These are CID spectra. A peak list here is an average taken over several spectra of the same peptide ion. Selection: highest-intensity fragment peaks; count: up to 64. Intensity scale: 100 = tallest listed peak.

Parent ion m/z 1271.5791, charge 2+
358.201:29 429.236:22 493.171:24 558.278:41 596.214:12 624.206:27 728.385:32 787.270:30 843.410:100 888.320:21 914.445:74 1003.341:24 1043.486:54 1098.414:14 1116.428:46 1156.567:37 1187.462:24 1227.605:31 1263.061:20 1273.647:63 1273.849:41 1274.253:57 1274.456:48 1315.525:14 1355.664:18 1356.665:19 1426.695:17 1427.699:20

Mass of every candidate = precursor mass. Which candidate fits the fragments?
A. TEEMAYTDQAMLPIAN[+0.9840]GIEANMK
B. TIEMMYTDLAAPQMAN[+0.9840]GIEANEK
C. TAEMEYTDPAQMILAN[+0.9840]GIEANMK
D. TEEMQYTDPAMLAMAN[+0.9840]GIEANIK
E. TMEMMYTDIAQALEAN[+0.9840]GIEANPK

E, i.e. TMEMMYTDIAQALEAN[+0.9840]GIEANPK.

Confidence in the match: almost certain
Interpreted peaks:
358.201: y3
429.236: y4
493.171: b4
558.278: y5
596.214: a5
624.206: b5
728.385: y7
787.270: b6
843.410: y8
888.320: b7
914.445: y9
1003.341: b8
1043.486: y10
1098.414: b9-H2O
1116.428: b9
1156.567: y11
1187.462: b10
1227.605: y12
1263.061: precursor-NH3²⁺
1315.525: b11
1355.664: y13
1356.665: y13 isotope
1426.695: y14
1427.699: y14 isotope